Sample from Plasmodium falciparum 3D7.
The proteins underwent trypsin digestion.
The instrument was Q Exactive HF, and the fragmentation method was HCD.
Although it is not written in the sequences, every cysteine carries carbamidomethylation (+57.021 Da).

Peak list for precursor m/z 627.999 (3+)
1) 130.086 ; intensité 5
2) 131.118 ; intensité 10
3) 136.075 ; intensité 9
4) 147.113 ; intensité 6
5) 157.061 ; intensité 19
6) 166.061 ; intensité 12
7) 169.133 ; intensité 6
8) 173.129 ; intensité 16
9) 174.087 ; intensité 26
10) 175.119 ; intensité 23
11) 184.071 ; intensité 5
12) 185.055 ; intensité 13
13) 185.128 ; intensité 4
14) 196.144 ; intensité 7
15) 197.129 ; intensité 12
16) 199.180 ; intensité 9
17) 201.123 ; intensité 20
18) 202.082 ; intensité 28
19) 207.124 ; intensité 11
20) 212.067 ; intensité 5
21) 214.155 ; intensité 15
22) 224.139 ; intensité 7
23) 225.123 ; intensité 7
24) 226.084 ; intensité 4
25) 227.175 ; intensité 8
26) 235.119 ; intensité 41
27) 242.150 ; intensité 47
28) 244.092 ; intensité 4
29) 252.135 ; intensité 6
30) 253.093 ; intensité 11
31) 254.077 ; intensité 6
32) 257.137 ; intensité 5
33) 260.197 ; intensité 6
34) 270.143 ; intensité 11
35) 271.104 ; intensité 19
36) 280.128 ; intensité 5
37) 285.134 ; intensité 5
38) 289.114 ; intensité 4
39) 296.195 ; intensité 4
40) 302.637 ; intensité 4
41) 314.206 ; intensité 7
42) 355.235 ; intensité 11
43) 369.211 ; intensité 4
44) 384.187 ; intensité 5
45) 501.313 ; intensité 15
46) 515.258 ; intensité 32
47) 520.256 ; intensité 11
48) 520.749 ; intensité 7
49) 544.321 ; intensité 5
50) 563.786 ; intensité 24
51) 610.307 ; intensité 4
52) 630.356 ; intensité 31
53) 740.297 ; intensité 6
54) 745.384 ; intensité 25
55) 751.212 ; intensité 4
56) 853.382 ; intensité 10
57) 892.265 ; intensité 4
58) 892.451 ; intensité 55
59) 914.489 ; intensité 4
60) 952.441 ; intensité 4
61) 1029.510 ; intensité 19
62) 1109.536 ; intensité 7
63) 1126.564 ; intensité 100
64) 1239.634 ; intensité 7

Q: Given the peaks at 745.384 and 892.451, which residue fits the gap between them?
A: Taking the difference yields 147.067, in agreement with phenylalanine (F), residue mass 147.068.

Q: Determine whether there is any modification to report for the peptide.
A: No, nothing to report.

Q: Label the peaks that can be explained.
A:
mz,ion
175.119,y_1 +R
501.313,y_4 +NIV
630.356,y_5 +E
745.384,y_6 +D
892.451,y_7 +F
1029.510,y_8 +H
515.258,y_8^2
1126.564,y_9 +P
563.786,y_9^2
202.082,b_2 +NS
289.114,b_3 +S
1109.536,y_9-17
184.071,b_2-18
185.055,b_2-17
271.104,b_3-18
384.187,b_4-18
174.087,a_2
173.129,internal-SL-28
199.180,internal-LL-28
201.123,internal-SL
207.124,internal-PH-28
214.155,internal-LQ-28
226.084,internal-EN-18
227.175,internal-LL
235.119,internal-PH
242.150,internal-LQ
244.092,internal-EN
285.134,internal-HF
296.195,internal-SLL-18
314.206,internal-SLL
355.235,internal-LLQ
740.297,internal-PHFDEN

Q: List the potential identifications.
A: NSSLLQIPHFDENIVR, near certain